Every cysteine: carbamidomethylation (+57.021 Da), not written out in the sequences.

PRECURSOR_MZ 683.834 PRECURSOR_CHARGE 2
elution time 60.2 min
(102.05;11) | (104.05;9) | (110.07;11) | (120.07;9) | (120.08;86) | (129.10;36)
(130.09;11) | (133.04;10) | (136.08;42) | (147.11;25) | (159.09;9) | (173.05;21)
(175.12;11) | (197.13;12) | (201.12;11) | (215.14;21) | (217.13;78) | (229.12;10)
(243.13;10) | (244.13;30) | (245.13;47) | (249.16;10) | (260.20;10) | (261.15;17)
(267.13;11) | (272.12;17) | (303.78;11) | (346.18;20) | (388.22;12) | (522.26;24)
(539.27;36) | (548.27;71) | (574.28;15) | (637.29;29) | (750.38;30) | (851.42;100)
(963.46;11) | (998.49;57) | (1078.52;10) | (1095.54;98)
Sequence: DGVPFTLDNFNK (99%)
Elemental formula: C62H91N15O20
Intensity explained: 83%
Backbone bonds with an ion: 9 of 11
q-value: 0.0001
Source protein: Zyxin (LOC116286839, A0A6P8H1K7)
Stretches of unproven order: D1-G2, N9-F10
Matched peaks:
(102.05;11) "?" | (104.05;9) "?" | (110.07;11) "?" | (120.07;9) "?" | (120.08;86) "imm. F" | (129.10;36) "y1-H2O"
(130.09;11) "y1-NH3" | (133.04;10) "?" | (136.08;42) "?" | (147.11;25) "y1" | (159.09;9) "?" | (173.05;21) "b2"
(175.12;11) "?" | (197.13;12) "VP internal" | (201.12;11) "LD-CO internal" | (215.14;21) "TL internal" | (217.13;78) "PF-CO internal" | (229.12;10) "LD internal"
(243.13;10) "?" | (244.13;30) "a3" | (245.13;47) "PF internal" | (249.16;10) "?" | (260.20;10) "?" | (261.15;17) "y2"
(267.13;11) "?" | (272.12;17) "b3" | (303.78;11) "?" | (346.18;20) "PFT internal" | (388.22;12) "?" | (522.26;24) "y4"
(539.27;36) "y9-H2O^2" | (548.27;71) "y9^2" | (574.28;15) "PFTLD internal" | (637.29;29) "y5" | (750.38;30) "y6" | (851.42;100) "y7"
(963.46;11) "?" | (998.49;57) "y8" | (1078.52;10) "y9-NH3" | (1095.54;98) "y9"

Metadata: Organism: Actinia fragacea. Protease for the digest: trypsin. Measured on Q Exactive HF (HCD).